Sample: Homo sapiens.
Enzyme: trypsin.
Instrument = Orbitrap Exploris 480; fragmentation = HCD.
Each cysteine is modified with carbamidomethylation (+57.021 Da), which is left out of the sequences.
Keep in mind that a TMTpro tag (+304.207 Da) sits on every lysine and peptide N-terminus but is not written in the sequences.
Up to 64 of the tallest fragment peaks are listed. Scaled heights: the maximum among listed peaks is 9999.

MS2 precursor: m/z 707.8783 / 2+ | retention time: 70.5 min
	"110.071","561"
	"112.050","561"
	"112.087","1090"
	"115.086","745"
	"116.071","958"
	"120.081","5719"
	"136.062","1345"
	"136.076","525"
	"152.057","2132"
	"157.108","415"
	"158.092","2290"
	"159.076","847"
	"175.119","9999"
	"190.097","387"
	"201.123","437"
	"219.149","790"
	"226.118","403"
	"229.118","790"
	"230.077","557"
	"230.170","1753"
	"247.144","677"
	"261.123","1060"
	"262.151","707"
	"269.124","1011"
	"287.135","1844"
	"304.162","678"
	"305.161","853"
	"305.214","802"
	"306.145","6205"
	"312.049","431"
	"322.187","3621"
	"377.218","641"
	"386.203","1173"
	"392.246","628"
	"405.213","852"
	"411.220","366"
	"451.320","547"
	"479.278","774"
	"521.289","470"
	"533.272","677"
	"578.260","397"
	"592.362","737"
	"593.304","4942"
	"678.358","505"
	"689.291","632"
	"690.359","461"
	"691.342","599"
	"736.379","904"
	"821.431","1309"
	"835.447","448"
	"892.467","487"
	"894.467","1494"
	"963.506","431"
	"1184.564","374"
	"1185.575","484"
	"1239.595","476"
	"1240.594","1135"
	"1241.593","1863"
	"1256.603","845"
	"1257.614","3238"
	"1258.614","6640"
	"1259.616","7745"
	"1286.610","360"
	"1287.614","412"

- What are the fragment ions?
  175.119 -> y1 +R, 304.162 -> y2 +E, 894.467 -> y7, 521.289 -> b2 +TD, 736.379 -> b4 +TN, 835.447 -> b5 +V, 157.108 -> y1-18, 158.092 -> y1-17, 287.135 -> y2-17, 112.087 -> immonium R-17, 136.076 -> immonium Y, 305.214 -> whole tag

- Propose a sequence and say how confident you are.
  TDTNVLYER
Chance of being right: 99%
Could also be: nothing close

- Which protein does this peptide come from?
  Adenylate kinase isoenzyme 6 (AK6, Q9Y3D8), residues 97 to 105.